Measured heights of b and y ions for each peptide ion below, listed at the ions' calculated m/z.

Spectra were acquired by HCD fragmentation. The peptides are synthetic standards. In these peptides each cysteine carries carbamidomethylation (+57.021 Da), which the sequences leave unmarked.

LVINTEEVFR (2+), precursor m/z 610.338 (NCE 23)
175.119	4	y1
213.160	88	b2
322.187	8	y2
326.244	16	b3
421.256	5	y3
440.287	7	b4
447.719	2	y7^2+
504.261	64	y8^2+
541.334	5	b5
550.298	10	y4
553.796	6	y9^2+
670.377	2	b6
679.341	19	y5
780.389	29	y6
799.420	1	b7
894.432	65	y7
898.488	2	b8
1007.516	100	y8
1106.584	4	y9

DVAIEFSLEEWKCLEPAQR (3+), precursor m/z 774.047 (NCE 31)
175.119	17	y1
215.103	69	b2
286.140	75	b3
374.215	4	y3
399.224	9	b4
471.267	61	y4
501.263	4	y8^2+
594.303	6	y9^2+
600.310	17	y5
713.394	15	y6
723.346	13	y11^2+
779.888	14	y12^2+
823.404	31	y13^2+
873.425	35	y7
896.938	66	y14^2+
961.459	100	y15^2+
1001.520	26	y8
1009.482	5	b17^2+
1018.001	42	y16^2+
1053.520	75	y17^2+
1187.599	20	y9
1316.642	14	y10
1445.684	12	y11

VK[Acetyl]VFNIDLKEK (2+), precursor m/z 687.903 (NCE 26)
147.113	5	y1
270.181	99	b2
276.155	7	y2
369.250	38	b3
404.250	8	y3
516.318	4	b4
517.334	12	y4
553.316	5	y9^2+
614.850	2	b10^2+
630.361	4	b5
632.361	13	y5
638.369	44	y10^2+
743.445	5	b6
745.445	8	y6
858.472	5	b7
859.488	20	y7
971.556	3	b8
1006.557	70	y8
1105.625	100	y9
1228.694	5	b10
1275.731	1	y10

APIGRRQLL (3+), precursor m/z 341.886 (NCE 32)
132.102	4	y1
169.097	2	b2
245.186	2	y2
371.738	74	y6^2+
428.280	100	y7^2+
476.806	42	y8^2+
529.346	3	y4
742.468	2	y6

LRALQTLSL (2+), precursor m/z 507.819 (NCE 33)
132.102	40	y1
219.134	100	y2
270.192	4	b2
291.690	10	b5^2+
332.218	2	y3
341.230	3	b3
342.214	13	b6^2+
433.266	4	y4
442.272	9	b8^2+
454.314	13	b4
582.372	35	b5
683.420	71	b6
796.504	43	b7
883.536	14	b8

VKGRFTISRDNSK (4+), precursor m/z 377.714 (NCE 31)
147.113	11	y1
234.145	4	y2
348.188	5	y3
353.678	2	y6^2+
410.220	3	y7^2+
427.562	72	y11^3+
454.581	1	b12^3+
460.743	2	y8^2+
470.260	100	y12^3+
534.278	3	y9^2+
637.852	2	b11^2+
640.839	24	y11^2+
706.348	4	y6

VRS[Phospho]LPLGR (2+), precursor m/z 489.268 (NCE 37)
175.119	47	y1
221.642	5	y4^2+
232.140	15	y2
256.177	28	b2
345.224	8	y3
423.175	7	b3
439.734	4	y7^2+
442.277	100	y4
555.361	53	y5
746.396	6	b6
803.418	2	b7